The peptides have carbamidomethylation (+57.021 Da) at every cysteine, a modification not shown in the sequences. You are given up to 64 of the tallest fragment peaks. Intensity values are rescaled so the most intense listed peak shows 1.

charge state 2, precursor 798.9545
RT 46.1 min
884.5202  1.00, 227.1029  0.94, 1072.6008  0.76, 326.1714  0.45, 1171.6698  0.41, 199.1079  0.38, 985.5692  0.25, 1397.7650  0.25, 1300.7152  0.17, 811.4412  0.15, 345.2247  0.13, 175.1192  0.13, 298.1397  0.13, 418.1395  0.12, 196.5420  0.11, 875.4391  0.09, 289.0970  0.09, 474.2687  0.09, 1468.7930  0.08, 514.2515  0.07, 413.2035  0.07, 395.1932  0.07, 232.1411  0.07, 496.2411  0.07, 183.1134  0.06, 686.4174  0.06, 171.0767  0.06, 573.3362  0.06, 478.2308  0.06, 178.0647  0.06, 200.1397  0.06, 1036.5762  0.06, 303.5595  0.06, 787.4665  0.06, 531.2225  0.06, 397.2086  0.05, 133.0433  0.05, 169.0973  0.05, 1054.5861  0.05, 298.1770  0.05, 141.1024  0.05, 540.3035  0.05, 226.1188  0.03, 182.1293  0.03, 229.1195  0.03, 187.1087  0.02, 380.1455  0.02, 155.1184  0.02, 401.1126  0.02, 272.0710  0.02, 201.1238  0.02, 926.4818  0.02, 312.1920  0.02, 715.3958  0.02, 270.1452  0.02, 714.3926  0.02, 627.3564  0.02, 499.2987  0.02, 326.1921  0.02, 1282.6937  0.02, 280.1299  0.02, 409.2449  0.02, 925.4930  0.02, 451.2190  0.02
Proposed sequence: KAPQ(+0.98)VSTPTLVEIGR
How sure: 98%
Mods: deamidation on Q4 | Mass error: +3.9 ppm | Matched intensity: 80% | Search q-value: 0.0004 | Source protein: Albumin (ALB, P35747) | Position in protein: 437-451 | Measured neutral mass: 1595.894 Da | Residues whose order the peaks leave open: none
Peak assignments: y8 = 884.52, internal-PQ(+0.98) = 227.10, y10 = 1072.60, internal-PQ(+0.98)V = 326.17, y11 = 1171.67, internal-TP = 199.11, y9 = 985.57, y13 = 1397.77, y12 = 1300.72, y3 = 345.22, y1 = 175.12, internal-APQ(+0.98) = 298.14, y4 = 474.27, y14 = 1468.79, internal-PQ(+0.98)VST = 514.25, internal-PQ(+0.98)VS = 413.20, y2 = 232.14, b2-NH3 = 183.11, y6 = 686.42, y5 = 573.34, b2 = 200.14, y7 = 787.47, b8-NH3++ = 397.21, internal-AP = 169.10, y10-H2O = 1054.59, internal-AP-CO = 141.10, internal-PTLVE = 540.30, b2-H2O = 182.13, internal-Q(+0.98)V = 229.12, internal-VS = 187.11, internal-Q(+0.98)V-CO = 201.12, internal-PTL = 312.19, y12-H2O = 1282.69

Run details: Sample: Equus caballus. Dentin powder decalcified with EDTA, then guanidine hydrochloride extraction, dialysis, trypsin digestion, C18 ZipTip desalting; nano-LC C18 90 min gradient, Q Exactive HF DDA top16 HCD, label-free quantification. Peptides were generated by digestion with trypsin. These spectra were measured on Q Exactive HF.